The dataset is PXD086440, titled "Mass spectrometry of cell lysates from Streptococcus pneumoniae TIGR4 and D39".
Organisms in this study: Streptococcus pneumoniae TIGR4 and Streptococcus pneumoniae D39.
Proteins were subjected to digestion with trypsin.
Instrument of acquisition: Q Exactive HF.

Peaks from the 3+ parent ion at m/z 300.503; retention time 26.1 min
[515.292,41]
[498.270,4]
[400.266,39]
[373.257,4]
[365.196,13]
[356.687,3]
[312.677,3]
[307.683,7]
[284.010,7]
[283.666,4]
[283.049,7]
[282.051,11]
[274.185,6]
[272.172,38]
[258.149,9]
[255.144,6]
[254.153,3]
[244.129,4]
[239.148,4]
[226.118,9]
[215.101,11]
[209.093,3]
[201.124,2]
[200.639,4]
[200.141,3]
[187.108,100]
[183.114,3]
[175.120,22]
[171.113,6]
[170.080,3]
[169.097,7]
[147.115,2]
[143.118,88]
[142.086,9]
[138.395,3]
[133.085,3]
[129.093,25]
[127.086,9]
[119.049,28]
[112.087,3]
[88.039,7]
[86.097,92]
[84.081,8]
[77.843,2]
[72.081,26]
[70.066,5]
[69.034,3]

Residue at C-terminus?
Arginine [R].

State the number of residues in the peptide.
Length: 8 residues.

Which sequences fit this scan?
1. GLDVDKPR (confidence 0.99)

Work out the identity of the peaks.
175.120 = y1; 272.172 = y2; 400.266 = y3; 200.639 = y3++; 515.292 = y4; 258.149 = y4++; 307.683 = y5++; 365.196 = y6++; 171.113 = b2; 255.144 = y2-NH3; 498.270 = y4-NH3; 356.687 = y6-NH3++; 143.118 = a2; 187.108 = int(DV-CO); 215.101 = int(DV); 244.129 = int(DK); 70.066 = immonium P; 72.081 = immonium V; 84.081 = immonium K-NH3; 86.097 = immonium L/I; 88.039 = immonium D; 112.087 = immonium R-NH3